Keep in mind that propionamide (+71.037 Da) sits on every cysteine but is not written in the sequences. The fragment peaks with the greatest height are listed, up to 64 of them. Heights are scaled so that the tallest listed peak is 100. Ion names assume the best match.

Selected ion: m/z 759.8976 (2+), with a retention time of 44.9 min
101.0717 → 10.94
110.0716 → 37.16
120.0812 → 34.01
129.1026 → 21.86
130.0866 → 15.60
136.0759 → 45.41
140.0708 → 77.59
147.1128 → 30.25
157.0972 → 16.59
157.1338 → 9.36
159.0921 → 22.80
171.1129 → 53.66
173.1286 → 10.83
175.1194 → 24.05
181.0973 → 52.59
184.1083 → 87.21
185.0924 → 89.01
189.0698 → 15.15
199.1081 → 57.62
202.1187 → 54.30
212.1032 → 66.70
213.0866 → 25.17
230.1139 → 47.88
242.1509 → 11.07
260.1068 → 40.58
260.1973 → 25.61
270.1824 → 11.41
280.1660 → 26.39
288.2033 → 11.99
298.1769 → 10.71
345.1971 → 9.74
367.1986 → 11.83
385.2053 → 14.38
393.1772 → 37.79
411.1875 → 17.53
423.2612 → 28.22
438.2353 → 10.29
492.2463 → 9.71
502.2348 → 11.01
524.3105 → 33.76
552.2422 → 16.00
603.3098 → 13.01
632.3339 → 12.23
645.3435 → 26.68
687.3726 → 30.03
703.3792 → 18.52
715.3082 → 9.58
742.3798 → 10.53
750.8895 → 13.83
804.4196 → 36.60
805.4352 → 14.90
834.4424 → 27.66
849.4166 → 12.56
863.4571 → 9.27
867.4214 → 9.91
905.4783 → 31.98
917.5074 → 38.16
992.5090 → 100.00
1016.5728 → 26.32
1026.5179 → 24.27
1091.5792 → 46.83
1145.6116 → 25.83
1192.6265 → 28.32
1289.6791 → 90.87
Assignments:
| m/z | ion |
|---|---|
| 147.1128 | y1 |
| 260.1973 | y2 |
| 423.2612 | y3 |
| 524.3105 | y4 |
| 687.3726 | y5 |
| 834.4424 | y6 |
| 905.4783 | y7 |
| 992.5090 | y8 |
| 1091.5792 | y9 |
| 1192.6265 | y10 |
| 1289.6791 | y11 |
| 645.3435 | y11 2+ |
| 230.1139 | b2 |
| 129.1026 | y1-H2O |
| 130.0866 | y1-NH3 |
| 212.1032 | b2-H2O |
| 213.0866 | b2-NH3 |
| 411.1875 | b4-NH3 |
| 101.0717 | a1 |
| 202.1187 | a2 |
| 750.8895 | prec-H2O 2+ |
| 171.1129 | int TP-CO |
| 181.0973 | int TP-H2O |
| 199.1081 | int TP |
| 280.1660 | int PTV-H2O |
| 298.1769 | int PTV |
| 120.0812 | imm. F |
| 136.0759 | imm. Y |
Peptide: QTPTVSAFYTYLK
Probability correct: 99%
Cleavages seen: 11 of 12 | Measured neutral mass: 1517.781 Da | Order taken from the database: Q1-T2

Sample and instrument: Peptides were generated by digestion with trypsin. Analysis was carried out on Q Exactive.